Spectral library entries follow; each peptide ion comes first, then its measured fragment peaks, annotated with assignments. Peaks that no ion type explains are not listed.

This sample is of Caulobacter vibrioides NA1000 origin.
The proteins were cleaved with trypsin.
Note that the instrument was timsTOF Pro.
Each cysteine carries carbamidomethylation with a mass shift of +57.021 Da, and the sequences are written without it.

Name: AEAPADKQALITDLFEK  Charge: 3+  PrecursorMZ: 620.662
498.262 4 b_10++
498.764 5 b_10++ 13C
536.311 5 y_4
589.330 3 y_10++
614.655 3 precursor-H2O+++
651.340 4 y_5
710.886 2 y_12++
746.402 2 y_13++
752.377 28 y_6
794.930 57 y_14++
811.399 2 b_8
865.469 26 y_7
885.962 3 y_16-H2O++
995.496 4 b_10
1588.850 69 y_14
1659.891 100 y_15
Probability correct: 0.99

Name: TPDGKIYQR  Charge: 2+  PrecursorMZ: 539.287
398.203 2 internal PDGK
466.239 2 y_3
530.287 8 precursor-H2O++
579.326 11 y_4
764.442 9 y_6
879.468 24 y_7
976.521 35 y_8
1077.570 100 precursor
Probability correct: 0.99

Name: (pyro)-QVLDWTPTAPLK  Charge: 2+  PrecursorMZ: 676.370
274.117 4 internal DW-CO
302.112 6 internal DW
324.190 3 b_3
357.249 15 y_3
428.285 8 y_4
439.219 21 b_4
448.744 5 y_8-NH3++
505.766 3 y_9-H2O++
516.244 8 internal LDWT
529.339 4 y_5
597.303 10 a_5
625.298 21 b_5
626.385 100 y_6
667.361 7 precursor-H2O++
708.335 4 b_6-H2O
726.346 21 b_6
727.435 60 y_7
913.516 22 y_8
1010.530 5 y_9-H2O
1028.538 9 y_9
Probability correct: 0.99